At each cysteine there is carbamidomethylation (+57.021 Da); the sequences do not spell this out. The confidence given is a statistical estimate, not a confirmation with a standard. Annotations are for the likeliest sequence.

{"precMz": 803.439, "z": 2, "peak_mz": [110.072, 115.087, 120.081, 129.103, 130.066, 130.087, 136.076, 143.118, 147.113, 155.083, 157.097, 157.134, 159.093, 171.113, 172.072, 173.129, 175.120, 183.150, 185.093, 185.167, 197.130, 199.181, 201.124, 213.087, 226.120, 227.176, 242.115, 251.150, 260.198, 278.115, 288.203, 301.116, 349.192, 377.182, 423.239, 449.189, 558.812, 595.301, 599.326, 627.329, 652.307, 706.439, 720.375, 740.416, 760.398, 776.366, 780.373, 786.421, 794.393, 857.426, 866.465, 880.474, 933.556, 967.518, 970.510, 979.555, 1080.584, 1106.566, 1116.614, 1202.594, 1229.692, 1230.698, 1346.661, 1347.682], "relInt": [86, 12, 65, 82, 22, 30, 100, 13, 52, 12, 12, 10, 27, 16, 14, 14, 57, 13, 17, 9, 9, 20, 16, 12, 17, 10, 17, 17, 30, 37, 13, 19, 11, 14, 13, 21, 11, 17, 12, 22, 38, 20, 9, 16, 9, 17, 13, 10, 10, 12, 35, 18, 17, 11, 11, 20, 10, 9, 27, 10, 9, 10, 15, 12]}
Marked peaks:
110.07: imm. H
129.10: y1-H2O
130.09: y1-NH3
136.08: imm. Y
147.11: y1
260.20: y2
278.12: b3
377.18: b4
558.81: y10^2
595.30: y5
627.33: b6
740.42: b7
866.47: y8
880.47: b9-H2O
979.56: y9
1116.61: y10
1229.69: y11
1230.70: y11 13C
1346.66: b13
Match: GGYVLHIGTIYGDLK, 0.99
PTMs: none
Chemical formula: C75H116N18O21
Cleavages seen: 8 of 14
From protein: Alanine--tRNA ligase, cytoplasmic (AARS1, P49588)
Location: 570-584
Organism: Homo sapiens

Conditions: The origin of the sample is Homo sapiens. Proteolysis was carried out with trypsin. Measured on Q Exactive HF.